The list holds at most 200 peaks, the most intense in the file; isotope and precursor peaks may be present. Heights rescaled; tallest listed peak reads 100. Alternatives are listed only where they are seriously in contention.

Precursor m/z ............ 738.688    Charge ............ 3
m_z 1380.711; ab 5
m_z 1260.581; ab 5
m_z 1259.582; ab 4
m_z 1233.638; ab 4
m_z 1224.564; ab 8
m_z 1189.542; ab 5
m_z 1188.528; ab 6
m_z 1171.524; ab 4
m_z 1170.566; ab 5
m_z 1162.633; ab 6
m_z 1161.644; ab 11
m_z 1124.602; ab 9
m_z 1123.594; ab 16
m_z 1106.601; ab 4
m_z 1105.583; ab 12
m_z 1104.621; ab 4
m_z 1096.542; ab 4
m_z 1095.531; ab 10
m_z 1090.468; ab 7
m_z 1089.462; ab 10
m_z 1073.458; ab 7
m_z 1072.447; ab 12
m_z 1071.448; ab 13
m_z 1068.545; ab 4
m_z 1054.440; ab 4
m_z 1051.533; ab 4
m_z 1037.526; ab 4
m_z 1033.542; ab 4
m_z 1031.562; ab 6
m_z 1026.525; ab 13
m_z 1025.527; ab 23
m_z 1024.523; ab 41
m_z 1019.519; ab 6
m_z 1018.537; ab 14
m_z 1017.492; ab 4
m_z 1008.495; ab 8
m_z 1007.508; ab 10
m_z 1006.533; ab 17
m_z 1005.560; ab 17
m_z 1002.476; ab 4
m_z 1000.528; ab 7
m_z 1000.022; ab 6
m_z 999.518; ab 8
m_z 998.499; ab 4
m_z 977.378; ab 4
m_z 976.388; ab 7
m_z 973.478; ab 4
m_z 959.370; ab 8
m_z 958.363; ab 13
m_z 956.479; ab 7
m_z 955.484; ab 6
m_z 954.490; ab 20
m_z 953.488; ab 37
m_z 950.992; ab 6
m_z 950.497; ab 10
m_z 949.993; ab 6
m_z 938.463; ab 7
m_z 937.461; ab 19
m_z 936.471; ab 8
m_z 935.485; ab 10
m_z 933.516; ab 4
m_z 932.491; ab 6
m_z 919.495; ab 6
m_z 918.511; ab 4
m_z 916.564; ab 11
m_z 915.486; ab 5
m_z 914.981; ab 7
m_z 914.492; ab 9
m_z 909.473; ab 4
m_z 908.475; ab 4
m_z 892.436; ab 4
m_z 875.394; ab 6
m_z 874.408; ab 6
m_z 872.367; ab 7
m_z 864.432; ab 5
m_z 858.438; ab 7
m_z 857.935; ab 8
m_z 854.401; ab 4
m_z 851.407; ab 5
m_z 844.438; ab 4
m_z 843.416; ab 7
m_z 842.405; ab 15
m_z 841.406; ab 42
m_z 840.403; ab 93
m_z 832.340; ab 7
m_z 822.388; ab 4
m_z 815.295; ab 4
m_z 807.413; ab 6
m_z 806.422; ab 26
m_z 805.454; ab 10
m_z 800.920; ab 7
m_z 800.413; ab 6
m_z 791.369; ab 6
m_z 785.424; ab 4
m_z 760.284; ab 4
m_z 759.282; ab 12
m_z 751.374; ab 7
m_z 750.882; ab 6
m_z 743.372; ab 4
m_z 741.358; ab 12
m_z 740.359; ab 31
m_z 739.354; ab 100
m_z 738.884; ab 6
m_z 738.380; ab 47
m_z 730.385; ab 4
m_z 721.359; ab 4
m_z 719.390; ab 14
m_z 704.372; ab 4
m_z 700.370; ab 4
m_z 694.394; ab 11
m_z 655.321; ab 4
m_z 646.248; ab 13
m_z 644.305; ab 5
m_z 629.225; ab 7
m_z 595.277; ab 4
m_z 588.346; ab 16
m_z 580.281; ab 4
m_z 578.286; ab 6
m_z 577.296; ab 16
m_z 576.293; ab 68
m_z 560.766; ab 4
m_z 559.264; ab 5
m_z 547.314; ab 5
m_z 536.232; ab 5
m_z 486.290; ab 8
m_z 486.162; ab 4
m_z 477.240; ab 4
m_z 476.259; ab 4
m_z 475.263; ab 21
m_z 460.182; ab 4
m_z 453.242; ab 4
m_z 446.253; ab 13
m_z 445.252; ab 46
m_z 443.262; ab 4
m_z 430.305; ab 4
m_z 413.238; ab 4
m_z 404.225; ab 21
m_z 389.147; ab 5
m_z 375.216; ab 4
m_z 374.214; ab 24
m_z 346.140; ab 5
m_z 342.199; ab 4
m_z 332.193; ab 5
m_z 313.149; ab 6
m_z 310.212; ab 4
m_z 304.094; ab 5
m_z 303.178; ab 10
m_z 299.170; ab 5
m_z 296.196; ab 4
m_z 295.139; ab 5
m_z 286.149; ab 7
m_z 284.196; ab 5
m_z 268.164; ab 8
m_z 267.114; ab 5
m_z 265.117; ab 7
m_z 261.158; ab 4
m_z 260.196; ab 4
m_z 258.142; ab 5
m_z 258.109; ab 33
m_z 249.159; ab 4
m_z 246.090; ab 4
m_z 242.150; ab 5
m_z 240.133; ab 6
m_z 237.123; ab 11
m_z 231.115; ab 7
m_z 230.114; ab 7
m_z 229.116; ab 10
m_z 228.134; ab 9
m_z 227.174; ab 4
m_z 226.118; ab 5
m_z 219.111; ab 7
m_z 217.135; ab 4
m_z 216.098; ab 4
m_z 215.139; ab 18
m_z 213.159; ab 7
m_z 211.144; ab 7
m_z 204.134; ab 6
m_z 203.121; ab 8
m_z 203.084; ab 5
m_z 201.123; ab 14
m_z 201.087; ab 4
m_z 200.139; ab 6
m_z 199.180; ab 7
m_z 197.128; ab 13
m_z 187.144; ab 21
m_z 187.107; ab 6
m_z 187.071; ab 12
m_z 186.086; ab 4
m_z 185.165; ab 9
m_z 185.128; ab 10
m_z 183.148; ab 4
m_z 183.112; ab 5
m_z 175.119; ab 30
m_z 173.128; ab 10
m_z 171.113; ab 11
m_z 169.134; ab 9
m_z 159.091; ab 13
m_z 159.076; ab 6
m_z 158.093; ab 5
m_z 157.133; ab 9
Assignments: 175.119: y1 +R, 303.178: y2 +Q, 374.214: y3 +A, 445.252: y4 +A, 576.293: y5 +M, 840.403: y7 +TY, 953.488: y8 +L, 1024.523: y9 +A, 1123.594: y10 +V, 187.071: b2 +AD, 258.109: b3 +A, 158.093: y1-NH3, 286.149: y2-NH3, 559.264: y5-NH3, 822.388: y7-H2O, 935.485: y8-H2O, 1105.583: y10-H2O, 159.076: a2, 230.114: a3, 157.133: int. AL-CO, 171.113: int. VA, 173.128: int. SI-CO, 183.112: int. SI-H2O, 185.128: int. AL, 185.165: int. IV-CO, 187.144: int. LT-CO, 197.128: int. LT-H2O, 201.123: int. SI, 203.084: int. MA, 213.159: int. IV, 215.139: int. LT, 237.123: int. TY-CO, 240.133: int. GSI-H2O, 258.142: int. GSI, 265.117: int. TY, 284.196: int. IVA, 460.182: int. EWGS, 159.091: imm. W, 375.216: y3 iso1, 446.253: y4 iso1, 577.296: y5 iso1, 841.406: y7 iso1, 842.405: y7 iso2, 843.416: y7 iso3, 954.490: y8 iso1, 1025.527: y9 iso1, 1026.525: y9 iso2, 1124.602: y10 iso1
Putative peptide: ADAM(+15.99)NEWGSIVALTYMAAQR - 0.85
Elemental formula: C95H148N26O31S2; Calculated mass: 2213.0245 Da
Probably co-isolated: MVDLNAFTVESAMSMIAGTAR/3 at m/z 739.02, with 231.115: b2, 404.225: y4, 475.263: y5, 588.346: y6, 644.305: b6, 719.390: y7, 806.422: y8, 937.461: y9, 1008.495: y10, 1095.531: y11, 1224.564: y12

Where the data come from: The sample was taken from Maribacter sp. MAR_2009_72. The proteins had been digested by trypsin. Acquisition details: instrument Q Exactive HF, fragmentation HCD.